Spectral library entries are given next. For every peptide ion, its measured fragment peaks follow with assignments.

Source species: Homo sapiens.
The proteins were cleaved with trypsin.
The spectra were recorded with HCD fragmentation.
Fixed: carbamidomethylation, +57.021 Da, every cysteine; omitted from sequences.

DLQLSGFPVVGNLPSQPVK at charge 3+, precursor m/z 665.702
120.081	10	immonium F
129.103	3	y1-H2O+
130.087	3	y1-NH3+
147.113	12	y1+
167.055	7	?
169.133	15	int PV-CO
197.128	11	int PV
200.139	3	int NL-CO
201.124	31	a2+
218.149	4	?
225.042	3	?
228.134	3	int NL
229.118	18	b2+
239.094	3	?
242.149	4	int LQ
271.141	7	int VGN
284.008	4	?
296.197	4	int PVV
313.152	4	int PSQ
315.667	3	?
328.192	8	y6++
341.017	4	?
343.234	24	y3+
355.068	13	?
357.176	23	b3+
359.028	39	?
377.217	3	?
429.088	17	?
470.261	13	b4+
488.253	4	?
509.272	3	int PSQPV
557.293	9	b5+
558.325	3	y5+
580.346	8	int PVVGNL
617.860	14	y12++
637.370	3	y6-H2O+
655.377	100	y6+
708.390	4	?
722.459	3	?
729.380	3	?
743.366	7	b7-H2O+
761.385	22	b7+
768.458	9	y7+
821.469	3	?
871.462	4	?
882.505	10	y8+
883.497	4	?
922.497	8	y9-NH3+
939.526	38	y9+
957.511	4	b9+
958.500	3	?
1000.539	3	?
1001.550	8	?
1021.563	3	y10-NH3+
1038.594	24	y10+
1062.618	8	?
1113.619	3	?
1114.642	3	?
1171.659	7	?
1172.692	3	?
1232.729	10	?
1233.716	8	?
1234.727	12	?
1235.709	4	?
P(correct): 0.99

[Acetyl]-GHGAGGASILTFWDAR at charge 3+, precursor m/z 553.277
110.070	13	immonium H
114.600	9	?
120.081	46	immonium F
136.076	15	?
140.777	10	?
143.118	76	?
159.091	32	immonium W
168.573	10	?
168.612	10	?
171.113	42	?
175.120	38	y1+
176.750	9	?
182.900	11	?
185.871	10	?
201.123	39	?
221.131	12	?
229.119	36	?
233.470	10	?
237.064	29	?
246.157	50	y2+
300.156	44	?
307.068	66	?
316.134	12	?
318.099	17	?
322.935	13	?
334.065	12	?
335.063	23	?
337.079	23	?
348.995	12	?
361.184	13	y3+
374.967	58	?
394.700	9	?
451.271	15	?
464.031	22	?
506.304	13	?
522.303	71	?
530.332	19	?
532.227	11	b7-H2O+
547.265	48	y4+
601.244	36	?
619.259	51	b8-H2O+
621.372	75	?
637.266	39	b8+
675.978	9	?
680.274	9	?
693.396	47	?
694.329	49	y5+
714.333	12	?
732.341	38	b9-H2O+
750.351	18	b9+
795.383	88	y6+
806.485	16	?
807.453	100	?
877.512	72	?
890.461	12	y7-H2O+
908.464	43	y7+
909.495	17	?
918.472	13	?
936.491	50	?
1006.555	12	?
1020.082	10	?
1179.755	10	?
1408.885	10	?
1500.658	9	?
P(correct): 0.90